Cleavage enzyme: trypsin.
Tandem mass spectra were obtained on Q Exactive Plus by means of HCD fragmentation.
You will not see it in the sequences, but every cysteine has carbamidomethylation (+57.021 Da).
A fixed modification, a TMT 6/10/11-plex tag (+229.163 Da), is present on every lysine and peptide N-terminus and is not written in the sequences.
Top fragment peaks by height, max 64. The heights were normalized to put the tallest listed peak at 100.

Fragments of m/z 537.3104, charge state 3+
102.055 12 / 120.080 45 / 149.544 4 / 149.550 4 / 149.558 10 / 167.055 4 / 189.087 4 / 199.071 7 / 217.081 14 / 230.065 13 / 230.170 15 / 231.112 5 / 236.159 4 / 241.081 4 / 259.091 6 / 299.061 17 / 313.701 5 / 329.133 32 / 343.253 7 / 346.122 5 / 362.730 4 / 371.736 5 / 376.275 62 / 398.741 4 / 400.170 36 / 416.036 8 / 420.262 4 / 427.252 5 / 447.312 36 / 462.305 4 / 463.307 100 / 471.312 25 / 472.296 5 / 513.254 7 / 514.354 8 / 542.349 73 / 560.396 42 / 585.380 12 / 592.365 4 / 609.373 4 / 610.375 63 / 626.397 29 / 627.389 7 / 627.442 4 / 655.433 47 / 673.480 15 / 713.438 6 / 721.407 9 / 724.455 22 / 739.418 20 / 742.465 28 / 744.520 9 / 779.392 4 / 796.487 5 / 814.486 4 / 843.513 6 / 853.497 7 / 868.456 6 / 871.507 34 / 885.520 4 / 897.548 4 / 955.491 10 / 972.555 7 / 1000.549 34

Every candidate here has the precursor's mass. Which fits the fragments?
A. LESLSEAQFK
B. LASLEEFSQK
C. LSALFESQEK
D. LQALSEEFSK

D. For the b and y ions, the match counts are 3 for A, 2 for B, 2 for C and 13 for D.

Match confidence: 0.99
Annotated peaks:
- imm. E, 102.055
- imm. F, 120.080
- int. SE-CO, 189.087
- int. SE-H2O, 199.071
- int. SE, 217.081
- tag ion, 230.170
- int. EE-H2O, 241.081
- int. EE, 259.091
- b1, 343.253
- int. SEE, 346.122
- y1, 376.275
- y2, 463.307
- b2, 471.312
- a3, 514.354
- b3, 542.349
- y3-H2O, 592.365
- y3, 610.375
- a4, 627.442
- b4, 655.433
- y4-H2O, 721.407
- b5-H2O, 724.455
- y4, 739.418
- b5, 742.465
- a6, 843.513
- b6-H2O, 853.497
- y5, 868.456
- b6, 871.507
- y6, 955.491
- a7, 972.555
- b7, 1000.549